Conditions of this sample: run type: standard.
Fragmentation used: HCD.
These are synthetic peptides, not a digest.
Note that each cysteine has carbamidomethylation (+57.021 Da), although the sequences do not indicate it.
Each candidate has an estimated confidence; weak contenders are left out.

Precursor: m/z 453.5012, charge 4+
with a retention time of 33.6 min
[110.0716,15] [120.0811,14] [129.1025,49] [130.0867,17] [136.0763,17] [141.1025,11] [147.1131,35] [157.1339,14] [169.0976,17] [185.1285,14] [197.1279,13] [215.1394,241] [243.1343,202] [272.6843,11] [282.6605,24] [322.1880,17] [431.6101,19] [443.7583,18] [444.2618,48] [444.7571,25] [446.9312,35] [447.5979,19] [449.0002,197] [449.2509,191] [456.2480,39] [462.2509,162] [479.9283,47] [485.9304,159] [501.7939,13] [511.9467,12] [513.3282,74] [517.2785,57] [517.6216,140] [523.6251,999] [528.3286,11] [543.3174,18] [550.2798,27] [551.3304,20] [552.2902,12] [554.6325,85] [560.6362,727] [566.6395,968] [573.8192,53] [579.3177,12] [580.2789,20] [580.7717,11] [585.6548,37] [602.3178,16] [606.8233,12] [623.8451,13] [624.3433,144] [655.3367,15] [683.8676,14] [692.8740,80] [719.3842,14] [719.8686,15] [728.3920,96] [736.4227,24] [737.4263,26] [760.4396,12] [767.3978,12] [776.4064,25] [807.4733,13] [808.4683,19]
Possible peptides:
  IEIAHTLCLSERQIK: almost certain
Chemical formula: C78H135N23O24S | Error: -0.8 ppm | Matched intensity: 69%
Fragment assignments:
147.1131: y1
272.6843: y4^2+
760.4396: y6
517.2785: y8^2+
573.8192: y9^2+
624.3433: y10^2+
692.8740: y11^2+
462.2509: y11^3+
728.3920: y12^2+
485.9304: y12^3+
523.6251: y13^3+
566.6395: y14^3+
243.1343: b2
282.6605: b5^2+
776.4064: b13^2+
129.1025: y1-H2O
130.0867: y1-NH3
683.8676: y11-H2O^2+
719.3842: y12-H2O^2+
767.3978: b13-H2O^2+
215.1394: a2
449.0002: precursor-H2O^4+
449.2509: precursor-NH3^4+
157.1339: IA-CO internal
185.1285: IA internal
322.1880: IAH internal
110.0716: imm(H)